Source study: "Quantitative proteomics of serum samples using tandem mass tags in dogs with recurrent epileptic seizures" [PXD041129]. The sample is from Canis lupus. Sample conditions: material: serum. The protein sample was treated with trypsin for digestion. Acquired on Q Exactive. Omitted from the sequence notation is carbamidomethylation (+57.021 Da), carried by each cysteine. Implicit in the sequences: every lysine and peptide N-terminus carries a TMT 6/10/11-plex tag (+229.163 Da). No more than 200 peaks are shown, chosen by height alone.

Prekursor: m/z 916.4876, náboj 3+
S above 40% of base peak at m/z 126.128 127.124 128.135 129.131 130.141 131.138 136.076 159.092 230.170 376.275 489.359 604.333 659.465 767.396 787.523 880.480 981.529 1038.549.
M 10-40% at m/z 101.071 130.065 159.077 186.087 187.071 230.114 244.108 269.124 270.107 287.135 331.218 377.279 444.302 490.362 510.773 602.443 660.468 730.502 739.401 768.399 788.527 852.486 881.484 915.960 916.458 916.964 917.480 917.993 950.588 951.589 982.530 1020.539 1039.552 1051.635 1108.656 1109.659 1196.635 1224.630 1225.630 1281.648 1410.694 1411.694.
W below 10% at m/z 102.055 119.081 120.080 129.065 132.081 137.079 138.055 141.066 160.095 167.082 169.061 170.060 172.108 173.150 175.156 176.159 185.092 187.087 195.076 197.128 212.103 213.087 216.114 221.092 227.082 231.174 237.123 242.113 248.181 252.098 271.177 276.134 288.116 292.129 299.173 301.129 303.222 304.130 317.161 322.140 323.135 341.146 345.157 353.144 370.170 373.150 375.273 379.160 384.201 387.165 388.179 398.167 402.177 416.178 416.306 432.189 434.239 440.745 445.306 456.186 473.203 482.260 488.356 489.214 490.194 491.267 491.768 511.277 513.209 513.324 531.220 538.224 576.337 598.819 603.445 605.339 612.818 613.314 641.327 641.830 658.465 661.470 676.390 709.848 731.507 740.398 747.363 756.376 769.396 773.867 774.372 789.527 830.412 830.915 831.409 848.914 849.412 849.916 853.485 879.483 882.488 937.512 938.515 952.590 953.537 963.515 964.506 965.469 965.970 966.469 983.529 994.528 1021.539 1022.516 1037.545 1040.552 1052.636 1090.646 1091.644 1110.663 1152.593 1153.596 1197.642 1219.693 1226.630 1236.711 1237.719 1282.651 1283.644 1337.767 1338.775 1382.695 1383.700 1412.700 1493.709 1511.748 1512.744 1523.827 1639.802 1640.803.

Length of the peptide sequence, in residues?
21 residues.

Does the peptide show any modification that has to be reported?
No, nothing to report.

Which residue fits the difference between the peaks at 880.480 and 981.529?
The spacing comes out at 101.049. That corresponds to threonine (T), residue mass 101.048.

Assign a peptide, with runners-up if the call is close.
TLCYITGWGETQGTYGAGLLK, probability 99%

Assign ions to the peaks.
imm Q: 101.071
imm E: 102.055
reporter ion: 126.128
reporter ion: 127.124
reporter ion: 128.135
int. GA: 129.065
reporter ion: 129.131
reporter ion: 130.141
reporter ion: 131.138
imm Y: 136.076
imm Y+i: 137.079
int. TG-H2O: 141.066
int. TG: 159.077
imm W: 159.092
imm W+i: 160.095
int. GE-H2O: 169.061
int. QG: 186.087
int. GE: 187.071
int. TQ-H2O: 212.103
int. GW-CO: 216.114
int. YG: 221.092
int. TQ: 230.114
whole tag: 230.170
whole tag+i: 231.174
int. GW: 244.108
int. TQG-H2O: 269.124
int. TQG: 287.135
int. YGA: 292.129
int. GAGL: 299.173
int. GWG: 301.129
a1: 303.222
int. GTY-H2O: 304.130
int. GTY: 322.140
b1: 331.218
int. TGW: 345.157
int. WGE: 373.150
y1: 376.275
y1+i: 377.279
int. GTYG: 379.160
int. TGWG: 402.177
int. GETQ: 416.178
a2: 416.306
b2: 444.302
b2+i: 445.306
y2: 489.359
y2+i: 490.362
a3: 576.337
y3: 602.443
y3+i: 603.445
b3: 604.333
b3+i: 605.339
y4: 659.465
y4+i: 660.468
y4+2i: 661.470
y5: 730.502
y5+i: 731.507
a4: 739.401
a4+i: 740.398
b4: 767.396
b4+i: 768.399
b4+2i: 769.396
y6: 787.523
y6+i: 788.527
y6+2i: 789.527
a5: 852.486
a5+i: 853.485
b5: 880.480
b5+i: 881.484
b5+2i: 882.488
y7: 950.588
y7+i: 951.589
y7+2i: 952.590
a6: 953.537
b6-H2O: 963.515
b6: 981.529
b6+i: 982.530
b6+2i: 983.529
b7-H2O: 1020.539
b7-H2O+i: 1021.539
b7: 1038.549
b7+i: 1039.552
b7+2i: 1040.552
y8: 1051.635
y8+i: 1052.636
y9-H2O: 1090.646
y9-H2O+i: 1091.644
y9: 1108.656
y9+i: 1109.659
y9+2i: 1110.663
a8: 1196.635
a8+i: 1197.642
y10-NH3: 1219.693
b8: 1224.630
b8+i: 1225.630
b8+2i: 1226.630
y10: 1236.711
y10+i: 1237.719
b9: 1281.648
b9+i: 1282.651
b9+2i: 1283.644
y11: 1337.767
y11+i: 1338.775
a10: 1382.695
a10+i: 1383.700
b10: 1410.694
b10+i: 1411.694
b10+2i: 1412.700
b11: 1511.748
b11+i: 1512.744
y13: 1523.827
b12: 1639.802
b12+i: 1640.803

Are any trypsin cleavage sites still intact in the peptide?
None present.

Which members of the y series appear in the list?
y1, y2, y3, y4, y5, y6, y7, y8, y9, y10, y11 and y13.

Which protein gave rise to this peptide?
Plasminogen (PLG, P80009), residues 220 to 240.

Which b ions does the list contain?
b1, b2, b3, b4, b5, b6, b7, b8, b9, b10, b11 and b12.